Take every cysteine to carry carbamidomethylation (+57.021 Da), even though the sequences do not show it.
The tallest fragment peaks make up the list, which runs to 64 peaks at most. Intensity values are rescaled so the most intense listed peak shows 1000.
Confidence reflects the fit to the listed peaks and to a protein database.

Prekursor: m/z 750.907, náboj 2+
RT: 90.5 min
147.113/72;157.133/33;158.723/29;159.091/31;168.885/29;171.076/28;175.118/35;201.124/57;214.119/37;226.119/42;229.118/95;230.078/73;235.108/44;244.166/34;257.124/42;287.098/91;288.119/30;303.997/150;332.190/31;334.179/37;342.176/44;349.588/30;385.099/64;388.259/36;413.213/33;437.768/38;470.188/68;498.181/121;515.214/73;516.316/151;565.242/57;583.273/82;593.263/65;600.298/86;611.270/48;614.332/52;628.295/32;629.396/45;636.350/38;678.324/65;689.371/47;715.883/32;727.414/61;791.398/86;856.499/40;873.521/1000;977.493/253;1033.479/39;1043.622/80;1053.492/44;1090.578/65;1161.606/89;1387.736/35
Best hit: LDNDGLPFIGAQLK
Conf.: very strong
Modifications: none
Calculated mass: 1499.7984 Da
From protein: DNA-directed RNA polymerase subunit beta (POLR1B, A0AAF6DM82)
Protein positions: 836-849
Species: Bos taurus
Order not shown by the fragments: N3-D4, P7-F8, G10-A11, Q12-L13
Ions assigned: y1 147.113, a2 201.124, b2 229.118, int(DN) 230.078, int(GAQ) 257.124, int(NDG) 287.098, y3 388.259, b5-NH3 498.181, b5 515.214, y5 516.316, a6 600.298, b6-NH3 611.270, int(PFIGAQ) 614.332, b6 628.295, y6 629.396, y8-NH3 856.499, y8 873.521, y10 1043.622, y13 1387.736

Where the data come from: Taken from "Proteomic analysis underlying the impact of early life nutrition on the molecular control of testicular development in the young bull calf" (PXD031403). This one is from Bos taurus. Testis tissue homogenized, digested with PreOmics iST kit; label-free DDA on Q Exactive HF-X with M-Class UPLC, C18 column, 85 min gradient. Experimental condition: material: testes parenchyma. Protease used: trypsin. Dissociation method: HCD.